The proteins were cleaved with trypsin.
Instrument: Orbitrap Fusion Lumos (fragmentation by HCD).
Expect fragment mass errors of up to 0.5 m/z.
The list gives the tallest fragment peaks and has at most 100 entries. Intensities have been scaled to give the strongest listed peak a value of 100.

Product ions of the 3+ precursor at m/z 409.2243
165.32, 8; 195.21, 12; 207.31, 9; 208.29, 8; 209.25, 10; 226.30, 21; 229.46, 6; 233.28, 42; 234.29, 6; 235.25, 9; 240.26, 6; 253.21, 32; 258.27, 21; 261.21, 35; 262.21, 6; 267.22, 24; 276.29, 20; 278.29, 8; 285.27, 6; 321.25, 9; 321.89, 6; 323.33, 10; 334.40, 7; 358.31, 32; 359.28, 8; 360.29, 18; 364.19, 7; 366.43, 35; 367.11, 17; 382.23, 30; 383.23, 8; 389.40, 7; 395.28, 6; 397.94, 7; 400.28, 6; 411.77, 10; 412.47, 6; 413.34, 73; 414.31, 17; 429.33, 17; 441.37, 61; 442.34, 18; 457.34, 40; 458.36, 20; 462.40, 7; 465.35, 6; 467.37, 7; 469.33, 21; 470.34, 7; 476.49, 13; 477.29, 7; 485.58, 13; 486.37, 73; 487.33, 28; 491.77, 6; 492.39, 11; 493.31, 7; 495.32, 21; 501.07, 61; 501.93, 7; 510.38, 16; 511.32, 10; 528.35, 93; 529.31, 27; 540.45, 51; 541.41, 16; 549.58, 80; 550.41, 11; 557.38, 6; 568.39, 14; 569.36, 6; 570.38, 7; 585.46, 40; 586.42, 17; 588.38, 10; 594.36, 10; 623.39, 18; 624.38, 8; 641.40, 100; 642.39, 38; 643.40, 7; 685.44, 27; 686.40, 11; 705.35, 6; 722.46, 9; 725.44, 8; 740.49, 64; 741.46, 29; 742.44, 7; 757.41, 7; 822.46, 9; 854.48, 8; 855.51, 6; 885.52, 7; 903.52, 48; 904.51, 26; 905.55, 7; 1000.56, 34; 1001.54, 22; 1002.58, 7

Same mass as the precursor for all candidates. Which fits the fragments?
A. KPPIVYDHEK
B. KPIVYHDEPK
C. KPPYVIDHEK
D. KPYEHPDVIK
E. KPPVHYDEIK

(C)
Count of matched b and y ions: 12 for A, 6 for B, 16 for C, 8 for D and 11 for E.

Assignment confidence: 99%
Assigned peaks: 207.31: y3^2, 209.25: b2-17, 226.30: b2, 258.27: y2-18, 276.29: y2, 321.25: y5^2, 323.33: b3, 395.28: y3-18, 413.34: y3, 414.31: y3 isotope, 469.33: b4-17, 470.34: b4-17 isotope, 486.37: b4, 487.33: b4 isotope, 501.07: y8^2, 528.35: y4, 529.31: y4 isotope, 540.45: b9^2, 549.58: y9^2, 585.46: b5, 586.42: b5 isotope, 641.40: y5, 642.39: y5 isotope, 740.49: y6, 741.46: y6 isotope, 885.52: y7-18, 903.52: y7, 904.51: y7 isotope, 1000.56: y8, 1001.54: y8 isotope